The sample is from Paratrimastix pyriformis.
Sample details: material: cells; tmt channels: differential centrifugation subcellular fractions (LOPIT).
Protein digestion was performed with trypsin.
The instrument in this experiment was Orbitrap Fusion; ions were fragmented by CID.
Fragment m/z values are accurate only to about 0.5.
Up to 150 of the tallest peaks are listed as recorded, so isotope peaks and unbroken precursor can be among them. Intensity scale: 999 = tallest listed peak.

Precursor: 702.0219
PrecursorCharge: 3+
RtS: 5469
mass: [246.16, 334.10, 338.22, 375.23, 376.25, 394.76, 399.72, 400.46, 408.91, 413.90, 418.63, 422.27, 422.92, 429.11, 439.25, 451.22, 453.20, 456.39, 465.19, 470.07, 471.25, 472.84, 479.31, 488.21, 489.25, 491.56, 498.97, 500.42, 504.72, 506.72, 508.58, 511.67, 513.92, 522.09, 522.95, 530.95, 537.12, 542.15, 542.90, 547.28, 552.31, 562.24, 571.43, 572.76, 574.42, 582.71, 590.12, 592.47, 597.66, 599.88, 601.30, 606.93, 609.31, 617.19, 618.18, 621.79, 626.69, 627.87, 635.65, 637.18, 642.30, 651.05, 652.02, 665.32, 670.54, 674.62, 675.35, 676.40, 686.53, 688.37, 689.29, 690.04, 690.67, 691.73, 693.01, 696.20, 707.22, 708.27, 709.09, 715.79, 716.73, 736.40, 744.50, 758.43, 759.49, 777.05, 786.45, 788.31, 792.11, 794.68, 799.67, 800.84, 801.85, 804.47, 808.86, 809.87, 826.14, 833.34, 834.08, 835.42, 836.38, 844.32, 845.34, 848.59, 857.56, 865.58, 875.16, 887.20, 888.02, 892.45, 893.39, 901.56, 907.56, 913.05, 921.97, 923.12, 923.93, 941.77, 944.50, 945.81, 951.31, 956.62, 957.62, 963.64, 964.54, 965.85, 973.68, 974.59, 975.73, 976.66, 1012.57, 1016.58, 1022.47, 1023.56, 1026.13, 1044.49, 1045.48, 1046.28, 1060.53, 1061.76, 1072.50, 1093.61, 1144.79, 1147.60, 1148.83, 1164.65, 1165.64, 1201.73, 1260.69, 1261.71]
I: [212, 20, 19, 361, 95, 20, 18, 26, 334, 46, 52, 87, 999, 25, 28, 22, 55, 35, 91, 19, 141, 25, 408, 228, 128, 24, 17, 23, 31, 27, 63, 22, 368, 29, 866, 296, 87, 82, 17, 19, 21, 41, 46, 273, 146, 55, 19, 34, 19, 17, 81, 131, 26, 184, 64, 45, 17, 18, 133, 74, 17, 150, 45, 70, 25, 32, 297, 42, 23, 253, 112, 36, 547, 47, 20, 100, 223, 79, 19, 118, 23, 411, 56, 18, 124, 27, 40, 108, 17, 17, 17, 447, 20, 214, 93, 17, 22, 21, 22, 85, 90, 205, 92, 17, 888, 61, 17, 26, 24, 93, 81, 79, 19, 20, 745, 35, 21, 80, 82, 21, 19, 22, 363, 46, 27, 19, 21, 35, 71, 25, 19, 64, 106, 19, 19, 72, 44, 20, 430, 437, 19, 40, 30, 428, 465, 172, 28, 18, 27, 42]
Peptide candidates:
1) [TMT6plex]-C[Carbamidomethyl]TTDHISPAGPWLTYR, 99%
Formula: C91[13C]4H143N24[15N]O27S
Theoretical neutral mass: 2103.0410 Da
Precursor mass error: +1.3 ppm
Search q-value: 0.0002
Fragment ions: 439.25 -> y3+ | 552.31 -> y4+ | 835.42 -> y6+ | 892.45 -> y7+ | 1060.53 -> y9+ | 530.95 -> y9++ | 1147.60 -> y10+ | 574.42 -> y10++ | 1260.69 -> y11+ | 707.22 -> b4+ | 844.32 -> b5+ | 422.92 -> b5++ | 479.31 -> b6++ | 1044.49 -> b7+ | 522.95 -> b7++ | 606.93 -> b9++ | 635.65 -> b10++ | 696.20 -> p-H2O+++ | 708.27 -> b4+ isotope | 845.34 -> b5+ isotope | 1045.48 -> b7+ isotope